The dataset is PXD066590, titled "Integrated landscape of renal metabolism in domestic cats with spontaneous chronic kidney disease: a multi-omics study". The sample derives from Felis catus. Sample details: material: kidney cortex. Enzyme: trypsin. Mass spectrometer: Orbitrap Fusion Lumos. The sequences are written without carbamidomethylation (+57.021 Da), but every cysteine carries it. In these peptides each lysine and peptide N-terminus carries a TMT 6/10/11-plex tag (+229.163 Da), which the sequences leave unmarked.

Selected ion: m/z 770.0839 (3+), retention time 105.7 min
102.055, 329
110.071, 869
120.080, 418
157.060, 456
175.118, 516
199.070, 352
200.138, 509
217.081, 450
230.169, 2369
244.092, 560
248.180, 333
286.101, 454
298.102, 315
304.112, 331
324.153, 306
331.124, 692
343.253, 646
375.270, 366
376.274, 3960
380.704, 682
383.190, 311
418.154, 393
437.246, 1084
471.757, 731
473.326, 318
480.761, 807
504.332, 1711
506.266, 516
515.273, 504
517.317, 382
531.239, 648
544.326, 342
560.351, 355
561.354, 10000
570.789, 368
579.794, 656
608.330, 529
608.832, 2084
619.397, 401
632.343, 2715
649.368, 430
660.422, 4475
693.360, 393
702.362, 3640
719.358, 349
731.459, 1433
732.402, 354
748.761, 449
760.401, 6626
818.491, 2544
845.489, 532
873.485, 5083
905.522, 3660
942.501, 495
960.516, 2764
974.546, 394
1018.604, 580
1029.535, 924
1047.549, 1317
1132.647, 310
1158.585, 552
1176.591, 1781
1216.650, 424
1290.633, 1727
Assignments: y(1) at 376.27 | y(2) at 504.33 | y(3) at 561.35 | y(4) at 660.42 | y(5) at 731.46 | y(6) at 818.49 | y(7) at 905.52 | y(8) at 1018.60 | y(9) at 1132.65 | b(1) at 343.25 | b(3) at 517.32 | b(4) at 632.34 | b(5) at 760.40 | b(6) at 873.49 | b(7) at 960.52 | b(8) at 1047.55 | b(9) at 1176.59 | b(10) at 1290.63 | y(3)-NH3 at 544.33 | b(7)-H2O at 942.50 | b(8)-H2O at 1029.54 | b(9)-H2O at 1158.59 | a(5) at 732.40 | a(6) at 845.49 | internal SE-H2O at 199.07 | internal SE at 217.08 | internal DQ at 244.09 | internal SSE-H2O at 286.10 | internal SSE at 304.11 | internal SDQ at 331.12 | internal SSDQ at 418.15 | imm(E) at 102.06 | intact tag at 230.17
ID: ISSDQLSSENLSSAVGQK [99%]
Mass error: -1.1 ppm
From protein: VWFA domain-containing protein (VWA8, A0ABI7Y807)
Residues: 1335-1352
Taxon: Felis catus
Neutral mass: 2307.230 Da